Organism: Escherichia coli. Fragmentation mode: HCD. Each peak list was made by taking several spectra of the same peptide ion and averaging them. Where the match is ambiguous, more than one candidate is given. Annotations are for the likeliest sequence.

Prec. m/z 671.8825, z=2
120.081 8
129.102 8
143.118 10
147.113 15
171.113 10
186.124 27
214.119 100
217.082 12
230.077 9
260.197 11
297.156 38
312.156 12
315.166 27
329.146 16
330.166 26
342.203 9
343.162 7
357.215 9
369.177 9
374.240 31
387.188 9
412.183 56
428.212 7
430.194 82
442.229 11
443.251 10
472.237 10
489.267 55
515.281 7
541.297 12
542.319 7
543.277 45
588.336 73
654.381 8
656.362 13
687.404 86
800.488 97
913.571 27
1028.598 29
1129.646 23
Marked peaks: 129.102 = y1-H2O; 147.113 = y1; 186.124 = a2; 214.119 = b2; 217.082 = internal TD; 230.077 = internal DN; 260.197 = y2; 297.156 = b3-H2O; 312.156 = internal ITD-H2O; 315.166 = b3; 329.146 = internal VDN; 330.166 = internal ITD; 342.203 = internal DIL; 343.162 = internal DNL; 357.215 = y3-NH3; 374.240 = y3; 412.183 = b4-H2O; 428.212 = internal VVDN; 430.194 = b4; 442.229 = internal VDNL; 443.251 = internal ITDI; 472.237 = y4-NH3; 489.267 = y4; 515.281 = a5; 543.277 = b5; 588.336 = y5; 656.362 = b6; 687.404 = y6; 800.488 = y7; 913.571 = y8; 1028.598 = y9; 1129.646 = y10
Matches:
#1 (+43.01)-GITDILVVDNLK: 99%
Mods: carbamylation on the N-terminus
Backbone bonds with an ion: 10 of 11
Protein: ADP-L-glycero-D-manno-heptose-6-epimerase (hldD, P67910)
Residues: 23-34
Species: Escherichia coli